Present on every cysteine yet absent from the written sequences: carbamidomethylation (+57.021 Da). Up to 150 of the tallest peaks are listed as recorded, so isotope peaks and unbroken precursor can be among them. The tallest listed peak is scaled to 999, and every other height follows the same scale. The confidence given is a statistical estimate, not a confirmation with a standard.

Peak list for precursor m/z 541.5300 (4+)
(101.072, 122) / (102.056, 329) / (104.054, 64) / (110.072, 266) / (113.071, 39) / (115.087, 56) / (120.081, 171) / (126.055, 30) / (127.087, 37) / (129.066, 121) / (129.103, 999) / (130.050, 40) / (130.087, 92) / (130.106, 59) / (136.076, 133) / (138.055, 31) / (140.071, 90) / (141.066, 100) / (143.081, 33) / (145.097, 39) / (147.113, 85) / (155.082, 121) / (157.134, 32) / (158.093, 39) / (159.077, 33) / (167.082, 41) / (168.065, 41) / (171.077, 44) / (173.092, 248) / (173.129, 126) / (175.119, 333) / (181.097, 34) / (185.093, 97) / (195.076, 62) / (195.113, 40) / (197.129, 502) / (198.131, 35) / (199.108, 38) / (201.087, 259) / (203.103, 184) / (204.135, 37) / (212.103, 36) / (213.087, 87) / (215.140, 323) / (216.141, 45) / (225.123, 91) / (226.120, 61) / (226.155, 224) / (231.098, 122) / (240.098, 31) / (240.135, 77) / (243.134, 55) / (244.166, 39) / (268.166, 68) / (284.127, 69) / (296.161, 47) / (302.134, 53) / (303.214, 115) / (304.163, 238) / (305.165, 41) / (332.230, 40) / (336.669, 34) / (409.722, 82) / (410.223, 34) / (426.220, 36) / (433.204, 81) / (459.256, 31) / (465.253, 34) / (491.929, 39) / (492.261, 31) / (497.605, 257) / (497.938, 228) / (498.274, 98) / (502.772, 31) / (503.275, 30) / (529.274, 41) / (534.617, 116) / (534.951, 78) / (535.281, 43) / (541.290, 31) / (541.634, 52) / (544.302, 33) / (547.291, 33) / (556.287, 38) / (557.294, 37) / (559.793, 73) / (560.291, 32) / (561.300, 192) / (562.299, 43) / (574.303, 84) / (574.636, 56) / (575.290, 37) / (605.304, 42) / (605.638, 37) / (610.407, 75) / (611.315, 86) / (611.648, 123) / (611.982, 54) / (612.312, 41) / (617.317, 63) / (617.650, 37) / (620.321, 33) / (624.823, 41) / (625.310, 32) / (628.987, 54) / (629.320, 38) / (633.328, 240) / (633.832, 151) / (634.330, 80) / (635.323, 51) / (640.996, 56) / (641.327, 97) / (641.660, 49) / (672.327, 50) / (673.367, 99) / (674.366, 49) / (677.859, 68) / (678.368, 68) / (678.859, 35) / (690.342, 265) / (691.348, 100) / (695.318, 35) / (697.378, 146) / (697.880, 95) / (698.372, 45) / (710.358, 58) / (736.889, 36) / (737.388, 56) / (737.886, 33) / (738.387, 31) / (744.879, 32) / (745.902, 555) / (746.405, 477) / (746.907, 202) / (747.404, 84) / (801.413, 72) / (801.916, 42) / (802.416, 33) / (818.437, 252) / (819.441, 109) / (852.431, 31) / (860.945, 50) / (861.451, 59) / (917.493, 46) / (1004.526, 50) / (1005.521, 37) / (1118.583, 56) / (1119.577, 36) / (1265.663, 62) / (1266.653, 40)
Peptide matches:
* ELAETEPKFNSVKEKEER, probability 99%
Theoretical neutral mass: 2162.0855 Da; Precursor mass error: +2.5 ppm; Bonds covered: 15 of 17; Source protein: Structural maintenance of chromosomes protein 3 (SMC3, Q9UQE7); Protein positions: 343-360; Protein's organism: Homo sapiens; Neutral mass: 2162.091 Da
Peak labels:
- a1, 102.056
- Imm-F, 120.081
- y1-NH3, 158.093
- AE-CO internal, 173.092
- y1, 175.119
- AE internal, 201.087
- ET-CO internal, 203.103
- ET-H2O internal, 213.087
- a2, 215.140
- a2 isotope, 216.141
- b2-H2O, 225.123
- PK internal, 226.155
- ET internal, 231.098
- b2, 243.134
- AET-H2O internal, 284.127
- b3-H2O, 296.161
- AET internal, 302.134
- y2, 304.163
- y2 isotope, 305.165
- y5-H2O^2+, 336.669
- y6^2+, 409.722
- y6^2+ isotope, 410.223
- y3, 433.204
- y7^2+, 459.256
- y11^3+, 465.253
- b13^3+, 491.929
- b13^3+ isotope, 492.261
- y12^3+, 497.605
- y12^3+ isotope, 497.938
- y12^3+ 2nd isotope, 498.274
- y8^2+, 502.772
- y8^2+ isotope, 503.275
- y9^2+, 559.793
- y9^2+ isotope, 560.291
- y4, 561.300
- y4 isotope, 562.299
- y14^3+, 574.303
- y14^3+ isotope, 574.636
- y15^3+, 617.317
- y15^3+ isotope, 617.650
- y10-NH3^2+, 624.823
- y10^2+, 633.328
- y10^2+ isotope, 633.832
- y10^2+ 2nd isotope, 634.330
- y16^3+, 640.996
- y16^3+ isotope, 641.327
- y16^3+ 2nd isotope, 641.660
- y5-H2O, 672.327
- PKFNSV internal, 673.367
- PKFNSV internal isotope, 674.366
- y5, 690.342
- y5 isotope, 691.348
- y11^2+, 697.378
- y11^2+ isotope, 697.880
- y12-H2O^2+, 736.889
- b13^2+, 737.388
- b13^2+ isotope, 737.886
- b13^2+ 2nd isotope, 738.387
- y12^2+, 745.902
- y12^2+ isotope, 746.405
- y12^2+ 2nd isotope, 746.907
- y12^2+ 3rd isotope, 747.404
- y6-NH3, 801.413
- y6-NH3 isotope, 802.416
- y6, 818.437
- y6 isotope, 819.441
- y14-NH3^2+, 852.431
- y14^2+, 860.945
- y14^2+ isotope, 861.451
- y8, 1004.526
- y8 isotope, 1005.521
- y9, 1118.583
- y9 isotope, 1119.577
- y10, 1265.663

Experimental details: Material from Homo sapiens was analysed. The sample: material: peripheral blood mononuclear cells; treatment: untreated control; extract: nuclear proteins; method: Q Exactive LC-MS/MS. Enzymatic digestion was performed using trypsin. Precursor fragmentation: HCD.